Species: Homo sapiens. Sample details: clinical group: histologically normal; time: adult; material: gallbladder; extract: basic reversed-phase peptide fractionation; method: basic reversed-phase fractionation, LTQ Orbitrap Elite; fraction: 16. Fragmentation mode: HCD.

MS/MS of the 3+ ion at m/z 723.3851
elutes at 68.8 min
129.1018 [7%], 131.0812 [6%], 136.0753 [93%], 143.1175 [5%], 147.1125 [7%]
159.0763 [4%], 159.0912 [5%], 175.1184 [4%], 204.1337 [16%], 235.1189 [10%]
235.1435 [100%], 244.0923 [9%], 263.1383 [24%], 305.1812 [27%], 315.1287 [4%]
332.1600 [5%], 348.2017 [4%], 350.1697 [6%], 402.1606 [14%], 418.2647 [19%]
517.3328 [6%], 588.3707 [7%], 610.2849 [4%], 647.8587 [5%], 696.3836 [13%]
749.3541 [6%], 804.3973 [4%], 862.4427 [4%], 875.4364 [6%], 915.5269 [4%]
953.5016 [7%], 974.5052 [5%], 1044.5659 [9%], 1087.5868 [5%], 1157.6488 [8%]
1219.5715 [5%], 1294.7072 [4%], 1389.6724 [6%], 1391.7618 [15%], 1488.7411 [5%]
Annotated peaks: y_1 +K = 147.11, y_2 +G = 204.13, y_3 +T = 305.18, y_4 +L = 418.26, y_5 +V = 517.33, y_6 +A = 588.37, y_10 = 915.53, y_11 +E = 1044.57, y_12 +I = 1157.65, y_13 +H = 1294.71, y_13 2+ = 647.86, y_14 +P = 1391.76, y_14 2+ = 696.38, y_19 2+ = 953.50, b_2 +YV = 263.14, b_3 +S = 350.17, y_1-H2O = 129.10, b_3-H2O = 332.16, a_2 = 235.14, internal-SA-CO = 131.08, internal-SA = 159.08, internal-PH = 235.12, internal-QD = 244.09, internal-AQD = 315.13, internal-LPH = 348.20, internal-SAQD = 402.16, imm Y = 136.08
Rank 1: YVSAQDLPHIENGGVAVLTGK 0.99
Mods: none; Formula: C96H154N26O31; Precursor mass error: +2.8 ppm; Intensity explained: 87%; Bond coverage: 13 of 20; Taxon: Homo sapiens; Measured neutral mass: 2167.133 Da; Order taken from the database: Y1-V2, A4-L7, N12-V15